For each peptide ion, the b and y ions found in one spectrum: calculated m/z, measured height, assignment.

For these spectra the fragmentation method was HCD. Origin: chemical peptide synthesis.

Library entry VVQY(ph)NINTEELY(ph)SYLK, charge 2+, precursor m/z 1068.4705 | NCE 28
199.14	8	b2+
327.20	32	b3+
423.26	7	y3+
510.29	29	y4+
570.23	35	b4+
684.28	24	b5+
753.32	27	y5+
797.36	34	b6+
866.41	24	y6+
969.40	8	y14++
995.45	17	y7+
1124.49	20	y8+
1225.54	41	y9+
1339.58	100	y10+
1452.67	30	y11+
1566.71	23	y12+
1809.74	17	y13+

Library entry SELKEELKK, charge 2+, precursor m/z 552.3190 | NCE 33
147.11	79	y1+
217.08	68	b2+
275.21	66	y2+
330.17	13	b3+
387.74	29	y6++
444.28	89	y7++
458.26	9	b4+
479.27	3	b8++
517.33	29	y4+
587.30	44	b5+
646.38	90	y5+
716.35	5	b6+
774.47	100	y6+
829.43	24	b7+
887.56	33	y7+
957.53	9	b8+

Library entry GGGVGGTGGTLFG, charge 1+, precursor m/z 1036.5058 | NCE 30
223.11	83	y2+
271.14	67	b4+
328.16	67	b5+
336.19	58	y3+
385.18	79	b6+
486.23	100	b7+
543.25	50	b8+
701.32	79	b10+
766.37	38	y9+
814.41	79	b11+
961.47	62	b12+

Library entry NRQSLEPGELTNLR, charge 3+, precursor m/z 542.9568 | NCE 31
175.12	6	y1+
243.62	3	b4++
271.15	3	b2+
288.20	3	y2+
364.69	1	b6++
399.21	4	b3+
402.25	8	y3+
450.25	72	y8++
486.24	23	b4+
503.29	34	y4+
506.25	2	b9++
599.33	36	b5+
616.38	33	y5+
728.37	100	b6+
745.42	19	y6+
802.44	48	y7+
882.44	5	b8+
899.49	60	y8+
1011.49	8	b9+
1028.54	2	y9+

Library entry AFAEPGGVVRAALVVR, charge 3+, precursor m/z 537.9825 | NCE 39
175.12	19	y1+
219.11	29	b2+
290.15	10	b3+
442.30	2	y8++
520.34	2	y10++
548.85	11	y11++
557.38	2	y5+
597.38	100	y12++
628.41	5	y6+
661.90	11	y13++
697.42	46	y14++
770.95	2	y15++

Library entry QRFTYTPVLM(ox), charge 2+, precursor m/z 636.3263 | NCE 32
166.05	100	y1+
279.14	99	y2+
285.17	3	b2+
378.21	2	y3+
399.20	5	b6++
432.24	2	b3+
447.73	9	b7++
475.26	27	y4+
497.26	2	b8++
533.28	4	b4+
576.31	4	y5+
696.35	11	b5+
797.39	55	b6+
894.45	3	b7+
993.52	82	b8+
1106.60	32	b9+